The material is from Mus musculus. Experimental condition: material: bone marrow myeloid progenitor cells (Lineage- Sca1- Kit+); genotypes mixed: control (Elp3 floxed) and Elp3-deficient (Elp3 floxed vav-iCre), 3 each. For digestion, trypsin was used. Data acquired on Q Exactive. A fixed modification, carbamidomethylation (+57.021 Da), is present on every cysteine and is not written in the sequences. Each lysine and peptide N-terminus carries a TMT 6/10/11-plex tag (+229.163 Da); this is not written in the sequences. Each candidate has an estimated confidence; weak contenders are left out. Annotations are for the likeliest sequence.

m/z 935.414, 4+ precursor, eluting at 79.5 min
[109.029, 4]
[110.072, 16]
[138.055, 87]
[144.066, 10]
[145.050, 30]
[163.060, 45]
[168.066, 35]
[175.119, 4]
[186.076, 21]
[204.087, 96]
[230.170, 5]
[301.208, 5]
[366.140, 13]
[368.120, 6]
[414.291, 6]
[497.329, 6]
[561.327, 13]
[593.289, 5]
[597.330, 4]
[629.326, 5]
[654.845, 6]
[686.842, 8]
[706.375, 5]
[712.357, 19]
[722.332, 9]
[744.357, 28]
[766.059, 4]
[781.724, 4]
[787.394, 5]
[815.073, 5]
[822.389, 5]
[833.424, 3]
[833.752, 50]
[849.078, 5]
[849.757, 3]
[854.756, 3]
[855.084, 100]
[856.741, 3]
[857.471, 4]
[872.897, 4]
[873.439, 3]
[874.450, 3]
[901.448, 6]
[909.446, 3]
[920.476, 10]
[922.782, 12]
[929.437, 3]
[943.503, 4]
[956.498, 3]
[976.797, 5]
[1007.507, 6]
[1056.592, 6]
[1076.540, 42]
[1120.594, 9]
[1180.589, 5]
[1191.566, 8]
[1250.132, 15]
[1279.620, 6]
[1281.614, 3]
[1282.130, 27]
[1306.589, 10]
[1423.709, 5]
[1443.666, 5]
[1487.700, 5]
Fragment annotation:
110.072 imm H
138.055 oxonium HexNAc fragment
144.066 oxonium HexNAc fragment
168.066 oxonium HexNAc-2H2O
175.119 y1
186.076 oxonium HexNAc-H2O
204.087 oxonium HexNAc
230.170 tag ion
301.208 b1
366.140 oxonium HexHexNAc
368.120 int. HDD
414.291 b2
497.329 b3-CH4SO
561.327 b3
629.326 b9 2+
686.842 b10 2+
744.357 b11 2+
787.394 Y0 3+
855.084 Y1 3+
872.897 b13 2+
920.476 b6
922.782 Y2 3+
929.437 b14 2+
943.503 b7-CH4SO
976.797 Y3 3+
1007.507 b7
1056.592 b8-CH4SO
1120.594 b8
1180.589 Y0 2+
1282.130 Y1 2+
1423.709 b11-CH4SO
1487.700 b11
Best candidate: ALM[Oxidation]PFDSLHDDPCLLTN[Glycan:HexNAc2Hex6]R
Match probability: 0.90
Calculated mass: 3737.6260 Da
Intensity explained: 64%
From protein: Myeloperoxidase (Mpo, P11247)
Location: 349-366
Species: Mus musculus
Neutral mass: 3737.627 Da
Order taken from the database: P4-D6, P12-C13, L15-N17